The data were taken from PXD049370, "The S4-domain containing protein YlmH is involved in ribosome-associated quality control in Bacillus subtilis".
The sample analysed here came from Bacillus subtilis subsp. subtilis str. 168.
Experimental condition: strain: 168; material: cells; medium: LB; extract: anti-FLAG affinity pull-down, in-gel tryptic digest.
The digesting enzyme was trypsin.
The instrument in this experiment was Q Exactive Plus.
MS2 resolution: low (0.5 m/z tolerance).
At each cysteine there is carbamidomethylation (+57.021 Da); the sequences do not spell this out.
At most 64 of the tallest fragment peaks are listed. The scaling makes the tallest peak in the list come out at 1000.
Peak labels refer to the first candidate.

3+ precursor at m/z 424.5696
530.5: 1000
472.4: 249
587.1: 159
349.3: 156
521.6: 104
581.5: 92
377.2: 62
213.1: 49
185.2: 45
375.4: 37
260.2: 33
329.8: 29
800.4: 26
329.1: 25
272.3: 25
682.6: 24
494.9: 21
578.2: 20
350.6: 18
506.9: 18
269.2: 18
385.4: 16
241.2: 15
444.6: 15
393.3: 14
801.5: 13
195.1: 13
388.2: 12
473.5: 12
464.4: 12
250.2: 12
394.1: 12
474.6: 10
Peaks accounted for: 260.2 (y2) | 494.9 (y8++) | 530.5 (y9++) | 587.1 (y10++) | 213.1 (b2) | 185.2 (a2) | 521.6 (y9-H2O++ or y9-NH3++)
Proposed peptide: VLATTHYPELK
Assignment confidence: 99%
Modifications: none; Formula: C59H94N14O17; Monoisotopic mass: 1270.6921 Da; Share of listed intensity explained: 60%; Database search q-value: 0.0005; Protein match: Putative endonuclease MutS2 (mutSB, P94545); Protein positions: 444-454; Precursor neutral mass: 1270.687 Da; Order taken from the database: T4-E9, L10-K11